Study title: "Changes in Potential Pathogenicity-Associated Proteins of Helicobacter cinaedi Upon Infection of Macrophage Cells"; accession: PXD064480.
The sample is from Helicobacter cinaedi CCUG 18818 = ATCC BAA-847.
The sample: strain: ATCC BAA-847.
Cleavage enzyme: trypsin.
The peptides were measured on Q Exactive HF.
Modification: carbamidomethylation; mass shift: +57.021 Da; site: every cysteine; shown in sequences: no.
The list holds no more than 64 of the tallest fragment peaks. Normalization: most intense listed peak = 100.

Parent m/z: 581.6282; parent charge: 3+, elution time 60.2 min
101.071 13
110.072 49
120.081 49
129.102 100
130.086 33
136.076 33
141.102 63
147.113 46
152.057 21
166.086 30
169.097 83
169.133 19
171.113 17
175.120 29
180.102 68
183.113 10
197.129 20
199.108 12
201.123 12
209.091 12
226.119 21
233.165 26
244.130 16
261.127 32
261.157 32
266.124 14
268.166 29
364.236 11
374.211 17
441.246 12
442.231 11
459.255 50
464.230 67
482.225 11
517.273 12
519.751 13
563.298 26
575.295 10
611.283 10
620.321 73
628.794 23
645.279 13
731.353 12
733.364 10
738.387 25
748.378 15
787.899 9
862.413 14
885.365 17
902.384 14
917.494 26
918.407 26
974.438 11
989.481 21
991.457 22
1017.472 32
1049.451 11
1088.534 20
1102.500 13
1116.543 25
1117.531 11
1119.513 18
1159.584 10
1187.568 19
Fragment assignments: 175.120: y1 | 464.230: y4 | 563.298: y5 | 620.321: y6 | 748.378: y7 | 862.413: y8 | 991.457: y9 | 1119.513: y10 | 628.794: y11²⁺ | 261.127: b2 | 374.211: b3 | 731.353: y7-NH3 | 974.438: y9-NH3 | 1102.500: y10-NH3 | 733.364: y13-NH3²⁺ | 197.129: b2-CH4SO | 226.119: int(GVS-H2O) | 244.130: int(GVS) | 364.236: int(LIH) | 101.071: imm. Q | 110.072: imm. H
Peptide call: LM(ox)LIHQENQGVSMAR, confident, 99%
Chemical formula: C72H123N23O23S2
Calculated monoisotopic mass: 1741.8604 Da
Backbone bonds with an ion: 11 of 14
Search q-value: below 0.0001
Protein: Glycosyltransferase, group 2 family protein (HCBAA847_0146, A0AAI8MKU4)
Location: 66-80
Species: Helicobacter cinaedi